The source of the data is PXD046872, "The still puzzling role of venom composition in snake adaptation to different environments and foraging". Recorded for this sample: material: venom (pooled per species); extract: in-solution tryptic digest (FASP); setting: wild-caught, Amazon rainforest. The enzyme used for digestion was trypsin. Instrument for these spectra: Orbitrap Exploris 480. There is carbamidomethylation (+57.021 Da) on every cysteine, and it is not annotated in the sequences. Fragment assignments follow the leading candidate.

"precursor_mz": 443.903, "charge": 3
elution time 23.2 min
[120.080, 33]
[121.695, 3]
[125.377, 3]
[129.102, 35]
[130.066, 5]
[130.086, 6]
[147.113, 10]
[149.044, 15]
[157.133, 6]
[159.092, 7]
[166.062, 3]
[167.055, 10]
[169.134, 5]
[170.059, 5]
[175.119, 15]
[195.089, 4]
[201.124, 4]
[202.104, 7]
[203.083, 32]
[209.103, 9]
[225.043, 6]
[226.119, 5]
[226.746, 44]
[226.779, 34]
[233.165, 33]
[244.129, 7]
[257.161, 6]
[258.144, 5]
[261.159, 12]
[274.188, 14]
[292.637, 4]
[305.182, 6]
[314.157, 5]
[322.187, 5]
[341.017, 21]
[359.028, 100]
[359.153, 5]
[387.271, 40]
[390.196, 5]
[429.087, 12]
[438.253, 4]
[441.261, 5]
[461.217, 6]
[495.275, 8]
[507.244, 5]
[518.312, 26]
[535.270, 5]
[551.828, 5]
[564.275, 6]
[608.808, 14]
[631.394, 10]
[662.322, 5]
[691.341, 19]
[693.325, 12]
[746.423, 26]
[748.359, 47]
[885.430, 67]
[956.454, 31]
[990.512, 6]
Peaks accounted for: 147.113 is y1 +K | 390.196 is y3 +NE | 691.341 is y6 +PGF | 748.359 is y7 +G | 885.430 is y8 +H | 956.454 is y9 +A | 535.270 is y10^2+ +L | 608.808 is y11^2+ +F | 261.159 is b2 +IF | 129.102 is y1-H2O | 130.086 is y1-NH3 | 258.144 is y2-H2O | 130.066 is y2-NH3^2+ | 233.165 is a2 | 322.187 is LAH internal | 120.080 is immonium F
Call: IFLAHGPGFNEK
Match probability: 99%
Mods: none
Molecular formula: C63H92N16O16
Theoretical neutral mass: 1328.6877 Da
Precursor neutral mass: 1328.687 Da
Cleavage: one end was not made by the enzyme